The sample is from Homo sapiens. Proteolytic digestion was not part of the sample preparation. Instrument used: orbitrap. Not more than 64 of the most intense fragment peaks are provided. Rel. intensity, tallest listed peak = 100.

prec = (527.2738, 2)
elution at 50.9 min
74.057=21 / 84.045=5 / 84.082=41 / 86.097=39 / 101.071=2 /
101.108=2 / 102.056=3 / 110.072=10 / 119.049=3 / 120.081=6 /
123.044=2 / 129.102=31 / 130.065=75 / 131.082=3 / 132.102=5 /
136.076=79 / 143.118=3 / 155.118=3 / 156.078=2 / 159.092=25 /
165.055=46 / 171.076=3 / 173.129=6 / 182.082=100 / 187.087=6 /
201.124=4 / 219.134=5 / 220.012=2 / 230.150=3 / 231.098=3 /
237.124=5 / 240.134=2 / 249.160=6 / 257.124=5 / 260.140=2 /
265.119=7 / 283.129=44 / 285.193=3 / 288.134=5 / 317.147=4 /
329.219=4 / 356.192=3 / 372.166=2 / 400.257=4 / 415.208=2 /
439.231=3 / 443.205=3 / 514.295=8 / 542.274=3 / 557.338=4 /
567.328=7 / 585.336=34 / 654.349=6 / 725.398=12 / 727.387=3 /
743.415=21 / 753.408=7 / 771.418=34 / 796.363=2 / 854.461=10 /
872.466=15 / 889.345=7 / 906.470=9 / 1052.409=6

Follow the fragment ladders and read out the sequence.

A precursor at m/z 527.2738 with charge 2+ means a neutral mass of 1052.533 Da.

b ladder, read from the N-terminal end, beginning with a proton (1.007):
b2 230.150: +229.143 = a gap, perhaps K + T
b3 329.219: +99.069 = V
b4 400.257: +71.038 = A
b ion 514.295: +114.038 = possibly N, or G + G
b ion 585.336: +71.041 = A
b ion 771.418: +186.082 = W
b ion 872.466: +101.048 = T
From the final b ion to the full peptide (MH+, water subtracted): 163.06 = Y

Reading, N- to C-terminus: <229.143>VA<114.038>AWTY (unresolved stretches are given as masses).

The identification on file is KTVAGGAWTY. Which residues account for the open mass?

- KT: calculated 229.143, observed 229.143
- GG: calculated 114.043, observed 114.038
Calculated mass 1052.529 Da; observed 1052.533 Da.

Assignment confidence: 99%
Labelled peaks:
* 182.082 = y1
* 283.129 = y2
* 230.150 = b2
* 329.219 = b3
* 400.257 = b4
* 514.295 = b6
* 585.336 = b7
* 771.418 = b8
* 872.466 = b9
* 265.119 = y2-H2O
* 567.328 = b7-H2O
* 753.408 = b8-H2O
* 854.461 = b9-H2O
* 101.108 = a1
* 557.338 = a7
* 173.129 = int. TV-CO
* 201.124 = int. TV
* 257.124 = int. AGGA
* 260.140 = int. WT-CO
* 288.134 = int. WT
* 372.166 = int. GGAW
* 84.082 = immonium K-NH3
* 136.076 = immonium Y
* 159.092 = immonium W